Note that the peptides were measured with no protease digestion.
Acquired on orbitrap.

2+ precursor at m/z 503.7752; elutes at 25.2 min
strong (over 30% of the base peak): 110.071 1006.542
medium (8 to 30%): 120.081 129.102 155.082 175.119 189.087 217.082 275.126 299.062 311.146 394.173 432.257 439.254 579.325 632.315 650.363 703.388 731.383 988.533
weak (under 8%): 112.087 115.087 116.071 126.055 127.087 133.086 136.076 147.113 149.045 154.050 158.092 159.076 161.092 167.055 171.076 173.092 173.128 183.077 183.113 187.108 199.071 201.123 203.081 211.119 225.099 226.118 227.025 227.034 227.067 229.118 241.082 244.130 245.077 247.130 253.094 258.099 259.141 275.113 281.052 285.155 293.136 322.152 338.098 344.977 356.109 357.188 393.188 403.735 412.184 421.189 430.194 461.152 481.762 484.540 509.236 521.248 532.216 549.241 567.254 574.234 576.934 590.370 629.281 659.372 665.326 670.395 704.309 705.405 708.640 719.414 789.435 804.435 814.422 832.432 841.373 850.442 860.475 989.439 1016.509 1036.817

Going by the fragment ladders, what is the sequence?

Charge 2+ and m/z 503.7752 put the neutral mass of the precursor at 1005.536 Da.

y fragments, read from the C-terminus, starting with one water and one proton (19.018):
y1 175.119: +156.101 = R
y ion 432.257: +257.138 = a gap that may be E + K, or R + T (this step gives no order)
y ion 579.325: +147.068 = F
y ion 650.363: +71.038 = A
Going from the last y ion to the whole peptide (MH+): 356.18 = unidentified residues

Beginning at a proton (1.007), read the b ions from the N-terminus:
b ion 357.188: +356.181 = unidentified residues
b ion 632.315: +275.127 = a gap that may be F + Q, or K + M(+15.99) (this step gives no order)
b ion 731.383: +99.068 = V
b ion 832.432: +101.049 = T
Beyond the last b ion, up to the whole peptide (MH+, less water): 156.10 = R

Between the cleavages of b 632.315 and y 432.257, by the precursor mass: 57.02 = G

Combined: {356.181}AFGVTR. These steps give only the mass of each gap.

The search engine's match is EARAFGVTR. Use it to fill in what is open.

- EAR: calculated 356.181, observed 356.181
Its calculated mass is 1005.536 Da, and the precursor gives 1005.536.

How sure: 99%
Fragment ions:
* 112.087 = imm. R-NH3
* 120.081 = imm. F
* 158.092 = y1-NH3
* 173.092 = a2
* 175.119 = y1
* 183.077 = b2-H2O
* 259.141 = y2-NH3
* 357.188 = b3
* 403.735 = y7^2+
* 432.257 = y4
* 439.254 = y8^2+
* 579.325 = y5
* 632.315 = b6
* 650.363 = y6
* 703.388 = a7
* 731.383 = b7
* 789.435 = y7-NH3
* 804.435 = a8
* 814.422 = b8-H2O
* 832.432 = b8
* 860.475 = y8-NH3
* 1006.542 = precursor